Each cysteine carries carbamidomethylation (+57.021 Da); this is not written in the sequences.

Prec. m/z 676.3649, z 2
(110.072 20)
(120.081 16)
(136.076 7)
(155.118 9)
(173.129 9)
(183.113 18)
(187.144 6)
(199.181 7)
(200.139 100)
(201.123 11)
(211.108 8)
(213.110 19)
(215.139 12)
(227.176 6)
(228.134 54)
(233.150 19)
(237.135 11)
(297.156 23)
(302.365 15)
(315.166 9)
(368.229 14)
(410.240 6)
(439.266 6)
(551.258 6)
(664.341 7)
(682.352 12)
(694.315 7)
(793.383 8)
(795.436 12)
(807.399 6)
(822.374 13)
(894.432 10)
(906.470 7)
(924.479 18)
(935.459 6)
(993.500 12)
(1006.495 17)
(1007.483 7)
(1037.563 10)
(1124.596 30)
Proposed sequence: NLSLEINEAHVL
Confidence in the match: very strong
Chemical formula: C59H98N16O20; Intensity explained: 65%; Cleavages seen: 7 of 11; Observed mass: 1350.715 Da; Residues whose order the peaks leave open: N1-L2, N7-E8, H10-L12
Assignments: 110.072 immonium H, 173.129 internal-LS-CO, 183.113 internal-LS-H2O, 200.139 a2+, 201.123 internal-LS, 211.108 b2-NH3+, 228.134 b2+, 237.135 internal-HV, 297.156 b3-H2O+, 315.166 b3+, 368.229 y3+, 410.240 b4-H2O+, 439.266 y4+, 664.341 y6-H2O+, 682.352 y6+, 795.436 y7+, 906.470 y8-H2O+, 924.479 y8+, 1037.563 y9+, 1124.596 y10+

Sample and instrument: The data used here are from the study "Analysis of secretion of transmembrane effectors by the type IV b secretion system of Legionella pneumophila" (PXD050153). The sample analysed here came from Legionella pneumophila. Proteolysis was carried out with trypsin. The spectra come from Q Exactive, and fragmentation was by HCD.